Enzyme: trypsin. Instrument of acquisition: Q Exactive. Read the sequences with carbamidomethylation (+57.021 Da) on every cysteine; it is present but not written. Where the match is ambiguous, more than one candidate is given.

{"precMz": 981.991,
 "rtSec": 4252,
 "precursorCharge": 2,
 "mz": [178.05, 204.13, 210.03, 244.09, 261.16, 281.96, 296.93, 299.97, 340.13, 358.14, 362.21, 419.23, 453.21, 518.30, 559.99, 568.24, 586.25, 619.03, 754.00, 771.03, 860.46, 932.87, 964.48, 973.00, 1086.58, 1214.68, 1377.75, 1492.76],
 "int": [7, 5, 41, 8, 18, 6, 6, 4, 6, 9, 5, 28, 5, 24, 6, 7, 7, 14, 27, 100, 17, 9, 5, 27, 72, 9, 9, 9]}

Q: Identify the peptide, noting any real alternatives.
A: {"ENNLDYKPEQTIVGTGGK": 0.99}

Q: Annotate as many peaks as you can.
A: 204.13 = y2, 261.16 = y3, 362.21 = y4, 419.23 = y5, 518.30 = y6, 1086.58 = y11, 1214.68 = y12, 1377.75 = y13, 1492.76 = y14, 860.46 = y16^2, 244.09 = b2, 358.14 = b3, 586.25 = b5, 340.13 = b3-H2O, 453.21 = b4-H2O, 568.24 = b5-H2O, 973.00 = precursor-H2O^2